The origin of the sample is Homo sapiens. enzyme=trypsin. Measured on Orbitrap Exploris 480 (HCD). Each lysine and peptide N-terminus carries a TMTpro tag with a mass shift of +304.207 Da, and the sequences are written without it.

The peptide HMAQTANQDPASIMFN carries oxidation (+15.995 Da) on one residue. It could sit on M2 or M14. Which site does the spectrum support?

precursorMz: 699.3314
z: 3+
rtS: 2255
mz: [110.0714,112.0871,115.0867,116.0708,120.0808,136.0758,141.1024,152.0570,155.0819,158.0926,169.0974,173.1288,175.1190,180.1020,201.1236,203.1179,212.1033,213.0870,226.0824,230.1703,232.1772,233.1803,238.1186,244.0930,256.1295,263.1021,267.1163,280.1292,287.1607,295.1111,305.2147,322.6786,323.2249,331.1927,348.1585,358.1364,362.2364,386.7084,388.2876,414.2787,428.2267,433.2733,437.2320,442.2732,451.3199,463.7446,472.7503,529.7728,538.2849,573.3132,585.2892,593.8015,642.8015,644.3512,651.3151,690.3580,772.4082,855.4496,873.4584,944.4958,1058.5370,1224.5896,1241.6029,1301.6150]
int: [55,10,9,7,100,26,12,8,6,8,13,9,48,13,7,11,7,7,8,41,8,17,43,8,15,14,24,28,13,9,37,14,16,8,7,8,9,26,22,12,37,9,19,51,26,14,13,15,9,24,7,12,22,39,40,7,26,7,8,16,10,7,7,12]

The answer is M14, corresponding to HMAQTANQDPASIM(+15.99)FN. Evidence: b4++ at 386.7084, b3 at 644.3512 and b9++ at 651.3151. Fits M14. Does not fit M2.

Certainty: confident, 99%
Peak labels: 110.0714 -> Imm-H | 120.0808 -> Imm-F | 141.1024 -> internal PA-CO | 169.0974 -> internal PA | 173.1288 -> internal SI-CO | 201.1236 -> internal SI | 213.0870 -> internal DP | 238.1186 -> internal PAS-H2O | 244.0930 -> internal QD | 256.1295 -> internal PAS | 263.1021 -> y2-NH3 | 267.1163 -> internal M(+15.99)F-CO | 280.1292 -> y2 | 287.1607 -> b2++ | 295.1111 -> internal M(+15.99)F | 305.2147 -> intact tag | 322.6786 -> b3++ | 348.1585 -> internal SIM(+15.99) | 358.1364 -> internal NQD | 386.7084 -> b4++ | 414.2787 -> a1 | 428.2267 -> b5-H2O++ | 437.2320 -> b5++ | 442.2732 -> b1 | 463.7446 -> b6-H2O++ | 472.7503 -> b6++ | 529.7728 -> b7++ | 573.3132 -> b2 | 585.2892 -> b8-NH3++ | 593.8015 -> b8++ | 642.8015 -> b9-NH3++ | 644.3512 -> b3 | 651.3151 -> b9++ | 772.4082 -> b4 | 855.4496 -> b5-H2O | 873.4584 -> b5 | 944.4958 -> b6 | 1058.5370 -> b7 | 1301.6150 -> b9